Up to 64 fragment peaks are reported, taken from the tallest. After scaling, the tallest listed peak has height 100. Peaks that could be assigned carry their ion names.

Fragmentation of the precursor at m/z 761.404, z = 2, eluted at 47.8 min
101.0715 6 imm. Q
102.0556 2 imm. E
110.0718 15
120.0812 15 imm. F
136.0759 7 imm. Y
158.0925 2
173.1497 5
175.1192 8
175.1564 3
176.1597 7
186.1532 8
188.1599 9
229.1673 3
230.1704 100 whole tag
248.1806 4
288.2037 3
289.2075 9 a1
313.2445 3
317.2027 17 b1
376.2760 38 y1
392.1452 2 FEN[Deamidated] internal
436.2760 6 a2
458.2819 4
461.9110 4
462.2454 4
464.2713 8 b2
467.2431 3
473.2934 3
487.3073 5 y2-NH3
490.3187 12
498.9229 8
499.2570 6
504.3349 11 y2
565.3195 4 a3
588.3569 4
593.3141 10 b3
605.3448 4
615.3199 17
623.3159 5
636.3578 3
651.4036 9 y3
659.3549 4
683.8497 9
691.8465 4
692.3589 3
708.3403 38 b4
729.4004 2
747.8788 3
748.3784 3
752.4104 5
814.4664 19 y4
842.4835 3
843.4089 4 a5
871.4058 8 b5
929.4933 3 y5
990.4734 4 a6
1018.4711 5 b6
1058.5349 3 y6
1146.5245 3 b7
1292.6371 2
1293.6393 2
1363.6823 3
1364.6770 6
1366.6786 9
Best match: [TMT6plex]-SFEN[Deamidated]YFQK[TMT6plex]
Confidence in the match: 0.99
Intensity explained: 62%
Backbone bonds with an ion: 7 of 7
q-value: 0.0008
Protein match: Isoform 3 of Titin (Ttn, A2ASS6-3)
Residues: 3889-3896
Precursor neutral mass: 1520.793 Da
Residues whose order the peaks leave open: none

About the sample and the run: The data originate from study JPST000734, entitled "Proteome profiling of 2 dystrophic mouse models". Organism of origin: Mus musculus. Experimental condition: strain: C57BL/6 background; material: tibialis anterior muscle; health: mixed: healthy and Duchenne muscular dystrophy models; multiplexed genotypes: wild type, mdx, mdx52 (3 mice each); fraction: IEF fraction 40. The peptides come from proteins digested with trypsin. These are HCD spectra acquired on Q Exactive.